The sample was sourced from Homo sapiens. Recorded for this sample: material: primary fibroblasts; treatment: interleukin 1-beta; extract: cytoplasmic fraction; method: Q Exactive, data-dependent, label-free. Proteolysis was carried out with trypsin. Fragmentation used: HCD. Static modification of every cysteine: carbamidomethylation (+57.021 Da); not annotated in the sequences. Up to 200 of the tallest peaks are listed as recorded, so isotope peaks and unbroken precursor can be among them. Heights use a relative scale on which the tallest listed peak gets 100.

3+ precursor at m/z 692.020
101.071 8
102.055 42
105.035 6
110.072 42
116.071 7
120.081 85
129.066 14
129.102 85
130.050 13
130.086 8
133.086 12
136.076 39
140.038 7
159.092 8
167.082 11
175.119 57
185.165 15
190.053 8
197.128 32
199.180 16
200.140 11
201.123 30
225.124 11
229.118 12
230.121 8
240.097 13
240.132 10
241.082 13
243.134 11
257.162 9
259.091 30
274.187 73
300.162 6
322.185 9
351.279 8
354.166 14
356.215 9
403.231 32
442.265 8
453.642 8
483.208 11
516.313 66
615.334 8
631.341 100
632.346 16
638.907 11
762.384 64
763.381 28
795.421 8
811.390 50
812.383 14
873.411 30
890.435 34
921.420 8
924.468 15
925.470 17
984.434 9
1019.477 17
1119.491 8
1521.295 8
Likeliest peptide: Q(+0.98)LEEAKELLEQMDLEVR
Probability: 95%
Elemental formula: C88H148N22O33S | Monoisotopic mass: 2073.0300 Da | Intensity explained: 59% | Protein: Vesicle transport through interaction with t-SNAREs homolog 1A (VTI1A, Q96AJ9) | Stretches of unproven order: Q1-L2, E3-L9
Fragment assignments:
175.119	y1 +R
274.187	y2 +V
403.231	y3 +E
516.313	y4 +L
631.341	y5 +D
762.384	y6 +M
890.435	y7 +Q
1019.477	y8 +E
243.134	b2 +Q(+0.98)L
257.162	y2-NH3
873.411	y7-NH3
225.124	b2-H2O
354.166	b3-H2O
483.208	b4-H2O
811.390	b7-H2O
924.468	b8-H2O
102.055	a1
200.140	internal AK
201.123	internal DL-CO
229.118	internal DL
241.082	internal EE-H2O
259.091	internal EE
442.265	internal AKEL
101.071	imm(Q)
632.346	y5 M+1
763.381	y6 M+1
925.470	b8-H2O M+1